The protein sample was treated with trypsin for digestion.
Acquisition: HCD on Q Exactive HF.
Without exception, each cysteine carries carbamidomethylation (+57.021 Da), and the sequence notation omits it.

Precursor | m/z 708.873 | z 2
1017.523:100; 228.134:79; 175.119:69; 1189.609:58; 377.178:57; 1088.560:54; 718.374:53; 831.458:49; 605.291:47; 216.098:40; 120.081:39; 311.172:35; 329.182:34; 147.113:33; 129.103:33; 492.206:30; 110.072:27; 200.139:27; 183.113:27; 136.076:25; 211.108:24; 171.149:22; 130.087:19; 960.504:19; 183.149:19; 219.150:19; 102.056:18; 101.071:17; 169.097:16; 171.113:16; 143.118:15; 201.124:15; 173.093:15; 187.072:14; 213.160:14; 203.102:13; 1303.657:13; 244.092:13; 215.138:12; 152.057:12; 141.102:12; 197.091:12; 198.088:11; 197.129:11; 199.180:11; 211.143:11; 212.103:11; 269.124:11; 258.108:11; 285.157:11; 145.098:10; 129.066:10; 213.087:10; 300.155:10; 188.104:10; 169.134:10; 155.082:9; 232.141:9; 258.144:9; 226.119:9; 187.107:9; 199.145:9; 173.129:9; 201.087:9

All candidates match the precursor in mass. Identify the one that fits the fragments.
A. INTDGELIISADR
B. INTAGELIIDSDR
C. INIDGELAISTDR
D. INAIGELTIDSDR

Option B, INTAGELIIDSDR. Matches among the b and y ions: 6 for A, 13 for B, 4 for C and 7 for D.

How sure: secure
Peak assignments:
internal-AG-CO: 101.071
imm E: 102.056
internal-AG: 129.066
internal-TA-CO: 145.098
internal-TA-H2O: 155.082
internal-TA: 173.093
y1: 175.119
internal-GE: 187.072
internal-NT-CO: 188.104
internal-NT-H2O: 198.088
a2: 200.139
b2-NH3: 211.108
internal-NT: 216.098
b2: 228.134
internal-AGE: 258.108
internal-GEL: 300.155
b3-H2O: 311.172
b3: 329.182
y3: 377.178
y4: 492.206
y5: 605.291
y6: 718.374
y7: 831.458
y8: 960.504
y9: 1017.523
y10: 1088.560
y11: 1189.609
y12: 1303.657